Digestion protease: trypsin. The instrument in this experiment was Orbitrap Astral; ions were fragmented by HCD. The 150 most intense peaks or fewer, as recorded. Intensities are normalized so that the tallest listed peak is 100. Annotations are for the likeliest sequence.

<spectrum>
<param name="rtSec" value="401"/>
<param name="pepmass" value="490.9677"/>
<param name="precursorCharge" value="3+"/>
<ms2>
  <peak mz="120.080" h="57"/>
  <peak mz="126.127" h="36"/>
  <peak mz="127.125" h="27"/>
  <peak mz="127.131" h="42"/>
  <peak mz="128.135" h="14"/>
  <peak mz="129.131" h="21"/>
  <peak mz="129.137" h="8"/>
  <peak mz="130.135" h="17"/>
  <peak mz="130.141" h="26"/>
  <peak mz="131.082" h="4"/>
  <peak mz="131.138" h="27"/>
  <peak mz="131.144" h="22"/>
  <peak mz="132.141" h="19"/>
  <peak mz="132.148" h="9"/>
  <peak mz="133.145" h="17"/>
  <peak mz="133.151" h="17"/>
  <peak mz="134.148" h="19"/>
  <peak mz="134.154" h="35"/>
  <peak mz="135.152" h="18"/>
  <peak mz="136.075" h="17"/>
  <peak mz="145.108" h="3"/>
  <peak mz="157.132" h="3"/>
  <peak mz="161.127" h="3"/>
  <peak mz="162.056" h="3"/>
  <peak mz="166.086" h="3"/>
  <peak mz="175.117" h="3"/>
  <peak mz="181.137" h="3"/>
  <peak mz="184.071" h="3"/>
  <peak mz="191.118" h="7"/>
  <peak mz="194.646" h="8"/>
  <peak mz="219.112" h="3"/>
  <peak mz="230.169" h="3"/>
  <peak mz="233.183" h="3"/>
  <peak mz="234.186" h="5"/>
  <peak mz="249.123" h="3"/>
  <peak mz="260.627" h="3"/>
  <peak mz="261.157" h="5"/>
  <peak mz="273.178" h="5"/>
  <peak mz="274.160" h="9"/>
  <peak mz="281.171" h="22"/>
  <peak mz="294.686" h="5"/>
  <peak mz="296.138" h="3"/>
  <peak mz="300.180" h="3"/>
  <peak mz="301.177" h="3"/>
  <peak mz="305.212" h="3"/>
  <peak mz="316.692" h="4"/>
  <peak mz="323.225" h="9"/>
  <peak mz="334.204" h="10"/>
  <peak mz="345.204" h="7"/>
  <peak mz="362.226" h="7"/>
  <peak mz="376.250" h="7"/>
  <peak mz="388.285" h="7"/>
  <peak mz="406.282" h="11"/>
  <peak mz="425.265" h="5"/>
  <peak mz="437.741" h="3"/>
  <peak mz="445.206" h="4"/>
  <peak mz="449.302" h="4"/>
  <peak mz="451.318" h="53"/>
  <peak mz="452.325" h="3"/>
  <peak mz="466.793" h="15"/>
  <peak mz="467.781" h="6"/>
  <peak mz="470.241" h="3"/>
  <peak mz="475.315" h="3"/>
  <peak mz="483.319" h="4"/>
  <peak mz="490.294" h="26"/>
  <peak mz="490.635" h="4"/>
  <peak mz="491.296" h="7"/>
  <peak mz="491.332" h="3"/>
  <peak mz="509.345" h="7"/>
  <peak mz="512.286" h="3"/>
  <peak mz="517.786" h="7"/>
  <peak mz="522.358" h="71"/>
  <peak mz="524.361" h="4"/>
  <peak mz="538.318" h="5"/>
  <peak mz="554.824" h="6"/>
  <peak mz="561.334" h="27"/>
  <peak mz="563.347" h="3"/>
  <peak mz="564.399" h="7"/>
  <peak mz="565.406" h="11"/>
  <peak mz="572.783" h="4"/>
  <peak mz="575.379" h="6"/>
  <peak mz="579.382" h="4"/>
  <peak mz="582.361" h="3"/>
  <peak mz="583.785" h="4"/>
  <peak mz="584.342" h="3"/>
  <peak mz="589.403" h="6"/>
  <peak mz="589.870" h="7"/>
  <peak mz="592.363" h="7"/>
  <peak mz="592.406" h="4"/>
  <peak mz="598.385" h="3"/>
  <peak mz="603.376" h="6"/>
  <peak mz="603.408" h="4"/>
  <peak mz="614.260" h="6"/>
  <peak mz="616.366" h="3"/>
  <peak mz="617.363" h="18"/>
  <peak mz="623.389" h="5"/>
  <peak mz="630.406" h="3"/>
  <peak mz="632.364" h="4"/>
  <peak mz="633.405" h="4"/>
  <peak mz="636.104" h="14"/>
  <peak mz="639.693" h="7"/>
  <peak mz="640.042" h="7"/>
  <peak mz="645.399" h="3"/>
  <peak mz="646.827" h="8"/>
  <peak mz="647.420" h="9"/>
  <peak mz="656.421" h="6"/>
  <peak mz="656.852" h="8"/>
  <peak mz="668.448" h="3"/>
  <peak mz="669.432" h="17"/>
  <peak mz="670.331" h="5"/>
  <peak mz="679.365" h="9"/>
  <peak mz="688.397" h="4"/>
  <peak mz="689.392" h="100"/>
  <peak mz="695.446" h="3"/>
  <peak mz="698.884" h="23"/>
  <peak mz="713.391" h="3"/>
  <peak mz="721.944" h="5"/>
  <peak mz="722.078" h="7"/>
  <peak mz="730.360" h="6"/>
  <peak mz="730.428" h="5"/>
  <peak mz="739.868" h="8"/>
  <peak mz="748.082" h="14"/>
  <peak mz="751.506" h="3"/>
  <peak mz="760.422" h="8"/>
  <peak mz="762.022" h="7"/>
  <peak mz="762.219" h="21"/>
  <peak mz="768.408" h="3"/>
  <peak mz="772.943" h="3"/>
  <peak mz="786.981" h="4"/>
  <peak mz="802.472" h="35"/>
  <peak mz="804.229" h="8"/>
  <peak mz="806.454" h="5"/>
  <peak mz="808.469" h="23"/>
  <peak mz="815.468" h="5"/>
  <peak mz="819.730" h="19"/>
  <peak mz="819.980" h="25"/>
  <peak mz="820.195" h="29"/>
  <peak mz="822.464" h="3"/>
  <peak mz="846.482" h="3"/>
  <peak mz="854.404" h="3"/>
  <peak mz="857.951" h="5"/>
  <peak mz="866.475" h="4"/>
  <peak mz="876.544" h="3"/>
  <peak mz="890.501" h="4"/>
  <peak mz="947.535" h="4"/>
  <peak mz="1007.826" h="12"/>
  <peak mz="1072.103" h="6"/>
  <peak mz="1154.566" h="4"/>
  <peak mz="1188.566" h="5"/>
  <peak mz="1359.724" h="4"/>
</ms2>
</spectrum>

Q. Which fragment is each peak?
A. 451.318 y1 | 522.358 y2 | 669.432 y3 | 376.250 b1 | 561.334 b4 | 632.364 b5 | 689.392 b6 | 802.472 b7 | 120.080 imm(F) | 305.212 tag ion | 126.127 reporter ion | 127.125 reporter ion | 127.131 reporter ion | 128.135 reporter ion | 129.131 reporter ion | 129.137 reporter ion | 130.135 reporter ion | 130.141 reporter ion | 131.138 reporter ion | 131.144 reporter ion | 132.141 reporter ion | 132.148 reporter ion | 133.145 reporter ion | 133.151 reporter ion | 134.148 reporter ion | 134.154 reporter ion | 135.152 reporter ion | 452.325 y1 iso1

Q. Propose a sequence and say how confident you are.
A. [TMTpro]-AGGAAGLFAK[TMTpro] (prob. 99%)